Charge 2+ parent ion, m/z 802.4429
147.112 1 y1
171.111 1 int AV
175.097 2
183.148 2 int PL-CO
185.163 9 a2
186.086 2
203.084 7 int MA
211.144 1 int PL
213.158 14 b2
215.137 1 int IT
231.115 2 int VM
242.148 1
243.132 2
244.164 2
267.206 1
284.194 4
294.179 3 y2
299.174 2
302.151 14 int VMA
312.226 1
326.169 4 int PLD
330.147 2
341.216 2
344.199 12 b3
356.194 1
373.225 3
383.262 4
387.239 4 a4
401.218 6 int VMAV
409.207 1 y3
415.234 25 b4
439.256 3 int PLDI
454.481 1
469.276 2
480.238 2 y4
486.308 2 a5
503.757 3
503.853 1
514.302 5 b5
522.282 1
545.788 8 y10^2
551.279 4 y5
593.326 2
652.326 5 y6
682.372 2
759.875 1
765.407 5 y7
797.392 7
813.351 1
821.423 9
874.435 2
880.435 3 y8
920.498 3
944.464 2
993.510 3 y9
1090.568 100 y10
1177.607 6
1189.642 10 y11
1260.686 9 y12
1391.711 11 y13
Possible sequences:
1. IVMAVPLDITAADFK - very high, 99%
PTMs: none | Molecular formula: C74H122N16O21S | Theoretical neutral mass: 1602.8691 Da | Precursor error: +1.3 ppm | Cleavages seen: 13 of 14 | Neutral mass: 1602.871 Da

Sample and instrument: Sample species: Arabidopsis thaliana. Conditions of this sample: strain: PSB-D cell culture; material: cell suspension culture cells. The protease used was trypsin. Spectra were acquired on Q Exactive.